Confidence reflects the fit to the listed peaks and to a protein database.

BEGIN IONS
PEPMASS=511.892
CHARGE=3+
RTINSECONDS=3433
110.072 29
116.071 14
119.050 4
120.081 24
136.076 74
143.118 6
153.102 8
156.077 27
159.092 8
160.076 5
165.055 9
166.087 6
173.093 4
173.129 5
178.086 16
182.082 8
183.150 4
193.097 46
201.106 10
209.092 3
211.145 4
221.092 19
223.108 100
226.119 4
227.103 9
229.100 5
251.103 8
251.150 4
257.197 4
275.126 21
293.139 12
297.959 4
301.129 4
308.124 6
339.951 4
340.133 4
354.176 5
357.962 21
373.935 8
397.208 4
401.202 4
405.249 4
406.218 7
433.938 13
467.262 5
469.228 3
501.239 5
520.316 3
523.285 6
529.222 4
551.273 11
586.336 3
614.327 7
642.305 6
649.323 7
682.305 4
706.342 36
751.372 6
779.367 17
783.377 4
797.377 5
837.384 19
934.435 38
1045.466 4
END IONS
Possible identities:
  SYGYEPMGGWLHH (0.99)
Mods: none; Theoretical neutral mass: 1532.6507 Da; Explained intensity: 65%; Backbone bonds with an ion: 9 of 12; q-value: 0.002; Order not shown by the fragments: S1-Y2, Y4-E5, G9-W10
Interpreted peaks:
a_2+	223.108
Y immonium	136.076
internal-YG-CO	193.097
y_8+	934.435
y_6+	706.342
H immonium	110.072
y_1+	156.077
y_2-H2O+	275.126
internal-YG	221.092
y_7+	837.384
y_2+	293.139
internal-PM-CO	201.106
internal-EP	227.103
b_2+	251.103
W immonium	159.092
y_5+	649.323
y_3+	406.218
b_3+	308.124
internal-PMGGWL	642.305
internal-PM	229.100
internal-LH	251.150
internal-GGW	301.129
internal-PMGGW	529.222
y_9-H2O+	1045.466
internal-EP-H2O	209.092

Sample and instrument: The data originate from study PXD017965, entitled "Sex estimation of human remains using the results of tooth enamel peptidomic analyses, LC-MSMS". The analysed material came from Homo sapiens. These peptides were analyzed without prior protease digestion. Run on Q Exactive.